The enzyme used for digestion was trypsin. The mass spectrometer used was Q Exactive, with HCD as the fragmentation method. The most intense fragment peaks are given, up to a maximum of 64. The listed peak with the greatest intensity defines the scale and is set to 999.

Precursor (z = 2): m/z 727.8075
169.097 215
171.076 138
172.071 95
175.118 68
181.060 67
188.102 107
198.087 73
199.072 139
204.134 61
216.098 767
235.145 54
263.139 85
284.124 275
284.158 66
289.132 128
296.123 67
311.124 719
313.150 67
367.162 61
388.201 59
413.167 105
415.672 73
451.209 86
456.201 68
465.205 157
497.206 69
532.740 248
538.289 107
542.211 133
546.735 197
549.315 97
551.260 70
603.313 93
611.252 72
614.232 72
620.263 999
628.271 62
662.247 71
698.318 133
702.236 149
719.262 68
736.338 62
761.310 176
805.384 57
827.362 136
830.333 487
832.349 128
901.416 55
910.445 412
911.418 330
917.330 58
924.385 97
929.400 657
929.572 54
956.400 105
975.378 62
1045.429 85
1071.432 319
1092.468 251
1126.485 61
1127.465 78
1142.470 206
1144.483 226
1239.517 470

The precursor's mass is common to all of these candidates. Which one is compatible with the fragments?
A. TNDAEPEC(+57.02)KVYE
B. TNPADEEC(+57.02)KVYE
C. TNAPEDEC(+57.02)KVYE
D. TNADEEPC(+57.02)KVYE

B, sequence TNPADEEC(+57.02)KVYE. Matched fragment ions of the b and y series: 10 for A, 14 for B, 11 for C and 9 for D.

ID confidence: very high, 99%
Fragment annotation:
y10++: 620.263
b2: 216.098
y2: 311.124
y10: 1239.517
y8: 1071.432
internal-PAD: 284.124
b10: 1144.483
internal-PA: 169.097
y9: 1142.470
internal-PADEEC(+57.02): 702.236
b2-NH3: 199.072
y6: 827.362
y5: 698.318
internal-PADEE: 542.211
internal-C(+57.02)K: 289.132
a2: 188.102
y4: 538.289
y7: 956.400
internal-PADE: 413.167
internal-VY: 263.139
b9: 1045.429
b10-NH3: 1127.465
b2-H2O: 198.087
y10-H2O++: 611.252
internal-C(+57.02)KVY: 551.260
b3-NH3: 296.123
b3: 313.150
b10-H2O: 1126.485
b4-NH3: 367.162
internal-C(+57.02)KV: 388.201
b8: 917.330
internal-VY-CO: 235.145